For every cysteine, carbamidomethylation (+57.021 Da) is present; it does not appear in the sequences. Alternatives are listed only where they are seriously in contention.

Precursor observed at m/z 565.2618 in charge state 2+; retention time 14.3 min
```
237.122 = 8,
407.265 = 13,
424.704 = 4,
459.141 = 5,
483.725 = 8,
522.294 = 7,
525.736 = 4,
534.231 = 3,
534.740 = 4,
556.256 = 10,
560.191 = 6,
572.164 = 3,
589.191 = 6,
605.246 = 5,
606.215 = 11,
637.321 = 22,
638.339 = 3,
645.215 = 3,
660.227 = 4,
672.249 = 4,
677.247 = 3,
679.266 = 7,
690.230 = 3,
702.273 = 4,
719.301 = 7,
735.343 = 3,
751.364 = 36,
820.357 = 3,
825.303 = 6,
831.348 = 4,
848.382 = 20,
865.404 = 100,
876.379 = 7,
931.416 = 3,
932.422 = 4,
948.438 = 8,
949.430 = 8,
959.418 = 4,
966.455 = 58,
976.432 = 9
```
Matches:
1. YTNNDDFIK (confident, 99%)
PTMs: none
Calculated mass: 1128.5088 Da
Protein match: Mannan endo-1,6-alpha-mannosidase (DAPK24_008530, A0AAV5QZU4)
Organism: Pichia kluyveri
Measured neutral mass: 1128.509 Da
Order not shown by the fragments: F7-K9
Marked peaks:
```
237.122 = 8 a2,
407.265 = 13 y3,
424.704 = 4 ?,
459.141 = 5 ?,
483.725 = 8 y8++,
522.294 = 7 y4,
525.736 = 4 ?,
534.231 = 3 ?,
534.740 = 4 ?,
556.256 = 10 precursor-H2O++,
560.191 = 6 ?,
572.164 = 3 ?,
589.191 = 6 ?,
605.246 = 5 ?,
606.215 = 11 ?,
637.321 = 22 y5,
638.339 = 3 ?,
645.215 = 3 ?,
660.227 = 4 ?,
672.249 = 4 ?,
677.247 = 3 ?,
679.266 = 7 ?,
690.230 = 3 ?,
702.273 = 4 ?,
719.301 = 7 ?,
735.343 = 3 ?,
751.364 = 36 y6,
820.357 = 3 ?,
825.303 = 6 ?,
831.348 = 4 ?,
848.382 = 20 y7-NH3,
865.404 = 100 y7,
876.379 = 7 ?,
931.416 = 3 ?,
932.422 = 4 ?,
948.438 = 8 y8-H2O,
949.430 = 8 y8-NH3,
959.418 = 4 ?,
966.455 = 58 y8,
976.432 = 9 ?
```

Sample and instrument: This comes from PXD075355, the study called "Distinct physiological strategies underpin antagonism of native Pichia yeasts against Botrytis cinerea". Species listed for the study: Pichia kudriavzevii and Pichia kluyveri. The study examines the physiological strategies by which native Pichia yeasts antagonise the grey mould fungus Botrytis cinerea. Proteomes of Pichia kluyveri and Pichia kudriavzevii grown in mono-culture were profiled by label-free proteomics; only one run per species is deposited here. Tryptic peptides (200 ng) separated on nanoElute C18 column with 20-min gradient; timsTOF Pro 2, DDA-PASEF, m/z 100–1700, label-free; identification with PEAKS. Conditions of this sample: material: cells from culture; treatment: mono-culture. The digest was prepared with trypsin. MS instrument: timsTOF Pro.